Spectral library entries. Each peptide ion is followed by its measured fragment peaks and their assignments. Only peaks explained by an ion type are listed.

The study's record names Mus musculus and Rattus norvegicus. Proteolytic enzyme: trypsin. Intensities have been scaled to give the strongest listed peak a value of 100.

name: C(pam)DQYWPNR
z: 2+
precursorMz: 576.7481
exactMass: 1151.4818
peak_mz: [101.071, 136.076, 147.059, 159.091, 175.119, 272.135, 289.163, 290.081, 369.189, 386.214, 418.138, 555.268, 572.294, 581.200, 735.357, 846.390, 863.415, 978.442]
I: [13, 9, 28, 9, 29, 6, 8, 23, 23, 100, 42, 5, 53, 6, 45, 19, 35, 15]
label: ["Imm-Q", "Imm-Y", "a1", "Imm-W", "y1", "y2-NH3", "y2", "b2", "y3-NH3", "y3", "b3", "y4-NH3", "y4", "b4", "y5", "y6-NH3", "y6", "y7"]
Probability correct: 90%

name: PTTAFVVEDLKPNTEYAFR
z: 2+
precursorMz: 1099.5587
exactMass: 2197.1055
peak_mz: [171.112, 175.119, 181.097, 199.108, 247.143, 282.145, 300.154, 318.182, 320.159, 353.180, 371.193, 419.229, 490.265, 500.250, 518.259, 556.283, 589.334, 599.314, 617.326, 716.397, 960.461, 997.474, 1125.564, 1126.561, 1238.646, 1239.643, 1353.678, 1581.768, 1582.771]
I: [7, 8, 11, 7, 8, 30, 14, 8, 8, 18, 35, 11, 18, 14, 34, 15, 12, 10, 32, 8, 8, 100, 20, 24, 22, 30, 12, 17, 32]
label: ["a2", "y1", "b2-H2O", "b2", "int. FV", "b3-H2O", "b3", "int. AFV", "int. TAF", "b4-H2O", "b4", "int. TAFV", "a5", "b5-H2O", "b5", "y4", "a6", "b6-H2O", "b6", "b7", "b9", "y8", "y9", "y9 M+1", "y10", "y10 M+1", "y11", "y13", "y13 M+1"]
Probability correct: 99%